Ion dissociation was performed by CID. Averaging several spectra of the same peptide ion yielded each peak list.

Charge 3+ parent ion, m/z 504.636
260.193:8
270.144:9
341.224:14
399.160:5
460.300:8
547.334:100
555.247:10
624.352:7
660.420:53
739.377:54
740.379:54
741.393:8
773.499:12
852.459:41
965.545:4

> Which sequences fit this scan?
#1 ALRPWDLISSLLK: 99%

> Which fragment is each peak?
- 260.193: y_2
- 341.224: b_3
- 399.160: int. PWD
- 460.300: y_4
- 547.334: y_5
- 624.352: b_5
- 660.420: y_6
- 739.377: b_6
- 773.499: y_7
- 852.459: b_7
- 965.545: b_8

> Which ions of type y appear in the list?
y2, y4, y5, y6 and y7.